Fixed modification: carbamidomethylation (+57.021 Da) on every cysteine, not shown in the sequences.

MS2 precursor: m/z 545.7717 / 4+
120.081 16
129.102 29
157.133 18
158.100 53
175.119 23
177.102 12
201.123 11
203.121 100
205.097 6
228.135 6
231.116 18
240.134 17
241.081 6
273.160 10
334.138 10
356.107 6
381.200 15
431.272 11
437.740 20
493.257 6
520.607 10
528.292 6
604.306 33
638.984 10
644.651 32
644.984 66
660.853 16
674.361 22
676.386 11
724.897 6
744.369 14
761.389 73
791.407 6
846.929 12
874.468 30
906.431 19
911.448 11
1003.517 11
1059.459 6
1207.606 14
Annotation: 175.119 y1 +R; 431.272 y3 +QK; 273.160 y4²⁺ +N; 674.361 y5 +E; 761.389 y6 +S; 381.200 y6²⁺; 874.468 y7 +I; 437.740 y7²⁺; 1003.517 y8 +E; 1207.606 y10 +GF; 604.306 y10²⁺; 660.853 y11²⁺ +I; 724.897 y12²⁺ +K; 846.929 y14²⁺ +DE; 911.448 y15²⁺ +E; 231.116 b2 +MV; 528.292 y4-NH3; 744.369 y6-NH3; 493.257 y8-H2O²⁺; 203.121 a2; 177.102 int GF-CO; 201.123 int IS; 205.097 int GF; 228.135 int VQ; 334.138 int GFE; 120.081 imm F
Possible peptides: {"MVQEDEKIGFEISENQKR": "99%"}
Error: -0.1 ppm
Share of listed intensity explained: 64%
Cleavages seen: 13 of 17
Protein match: Rho guanine nucleotide exchange factor 9 (ARHGEF9, O43307)
Position in protein: 426-443

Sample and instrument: Organism(s): Homo sapiens. Enzyme used for proteolysis: trypsin. The method of fragmentation was HCD.